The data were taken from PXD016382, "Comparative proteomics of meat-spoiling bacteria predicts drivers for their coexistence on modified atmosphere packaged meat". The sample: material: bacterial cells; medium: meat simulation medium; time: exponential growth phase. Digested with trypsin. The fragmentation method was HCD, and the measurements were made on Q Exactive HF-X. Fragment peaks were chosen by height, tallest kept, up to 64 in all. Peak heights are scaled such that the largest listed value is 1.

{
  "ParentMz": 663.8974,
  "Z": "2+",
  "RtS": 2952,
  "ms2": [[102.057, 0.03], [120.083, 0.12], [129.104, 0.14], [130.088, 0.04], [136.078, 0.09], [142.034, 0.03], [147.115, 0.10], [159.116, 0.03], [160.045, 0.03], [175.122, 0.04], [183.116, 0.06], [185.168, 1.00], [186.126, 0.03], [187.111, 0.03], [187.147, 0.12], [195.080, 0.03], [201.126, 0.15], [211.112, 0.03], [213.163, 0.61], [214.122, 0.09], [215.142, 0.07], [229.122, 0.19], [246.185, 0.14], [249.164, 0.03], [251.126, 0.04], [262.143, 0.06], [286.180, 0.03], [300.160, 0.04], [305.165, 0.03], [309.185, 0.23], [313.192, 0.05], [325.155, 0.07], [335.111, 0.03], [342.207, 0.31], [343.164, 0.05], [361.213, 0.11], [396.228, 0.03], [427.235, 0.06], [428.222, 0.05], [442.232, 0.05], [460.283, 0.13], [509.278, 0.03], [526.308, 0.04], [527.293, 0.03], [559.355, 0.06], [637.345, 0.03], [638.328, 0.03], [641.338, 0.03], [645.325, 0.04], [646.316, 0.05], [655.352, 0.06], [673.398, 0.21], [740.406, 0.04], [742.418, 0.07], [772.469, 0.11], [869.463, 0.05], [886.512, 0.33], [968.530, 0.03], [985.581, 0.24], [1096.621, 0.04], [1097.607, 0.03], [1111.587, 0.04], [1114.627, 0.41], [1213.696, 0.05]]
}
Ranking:
  IVEVNVNVVDVK (0.99)
Modified residues: none
Formula: C59H103N15O19
Share of listed intensity explained: 73%
Cleavages seen: 11 of 11
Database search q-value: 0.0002
Precursor neutral mass: 1325.780 Da
Peak annotations:
* 102.057 = imm E
* 129.104 = y1-H2O
* 130.088 = y1-NH3
* 147.115 = y1
* 185.168 = a2
* 186.126 = internal-VN-CO
* 201.126 = internal-VE-CO
* 211.112 = internal-VE-H2O
* 213.163 = b2
* 214.122 = internal-VN
* 229.122 = internal-VE
* 246.185 = y2
* 313.192 = internal-VNV
* 325.155 = internal-EVN-H2O
* 342.207 = b3
* 343.164 = internal-EVN
* 361.213 = y3
* 427.235 = internal-VNVN
* 428.222 = internal-NVVD
* 460.283 = y4
* 559.355 = y5
* 673.398 = y6
* 772.469 = y7
* 886.512 = y8
* 985.581 = y9
* 1096.621 = y10-H2O
* 1097.607 = y10-NH3
* 1114.627 = y10
* 1213.696 = y11